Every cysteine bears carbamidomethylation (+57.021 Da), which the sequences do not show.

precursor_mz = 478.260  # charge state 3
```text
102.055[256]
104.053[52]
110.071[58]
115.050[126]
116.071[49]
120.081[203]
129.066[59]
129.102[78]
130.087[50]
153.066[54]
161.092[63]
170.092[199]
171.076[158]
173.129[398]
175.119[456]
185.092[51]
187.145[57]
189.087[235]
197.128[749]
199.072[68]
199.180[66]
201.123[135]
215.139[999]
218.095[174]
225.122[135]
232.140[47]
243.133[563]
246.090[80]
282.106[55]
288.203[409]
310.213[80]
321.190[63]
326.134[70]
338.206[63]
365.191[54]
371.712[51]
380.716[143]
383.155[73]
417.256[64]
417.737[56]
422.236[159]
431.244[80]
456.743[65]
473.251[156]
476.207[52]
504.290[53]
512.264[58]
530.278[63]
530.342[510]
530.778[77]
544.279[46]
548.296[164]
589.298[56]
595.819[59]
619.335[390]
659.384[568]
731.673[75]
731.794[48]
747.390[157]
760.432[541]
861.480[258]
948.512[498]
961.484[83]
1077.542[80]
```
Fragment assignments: 175.119: y1 +R | 288.203: y2 +L | 530.342: y3 +K[+114.0429] | 659.384: y4 +E | 760.432: y5 +T | 380.716: y5++ | 861.480: y6 +T | 431.244: y6++ | 948.512: y7 +S | 595.819: y9++ +IE | 243.133: b2 +EL | 321.190: y4-H2O++ | 371.712: y5-H2O++ | 422.236: y6-H2O++ | 530.278: y8-H2O++ | 225.122: b2-H2O | 338.206: b3-H2O | 102.055: a1 | 215.139: a2 | 161.092: int(ST-CO) | 171.076: int(ST-H2O) | 189.087: int(ST) | 530.778: y8-H2O++ isotope
Top hit: ELIESTTEK[+114.0429]LR, 99%
Chemical formula: C60H105N17O23; Calculated monoisotopic mass: 1431.7569 Da; Explained intensity: 58%; Cleavages seen: 8 of 10; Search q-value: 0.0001; Residues whose order the peaks leave open: E1-L2, I3-E4

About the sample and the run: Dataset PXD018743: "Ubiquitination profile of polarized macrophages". The analysed material came from Mus musculus. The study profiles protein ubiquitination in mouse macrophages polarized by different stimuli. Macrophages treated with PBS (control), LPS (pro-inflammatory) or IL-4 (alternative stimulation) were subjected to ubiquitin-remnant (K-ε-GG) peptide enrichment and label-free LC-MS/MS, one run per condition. Sample conditions: material: macrophages; treatment: vehicle (PBS); extract: K-ε-GG ubiquitin remnant peptide enrichment. Digestion of the proteins employed trypsin. Instrument: Q Exactive (fragmentation by HCD).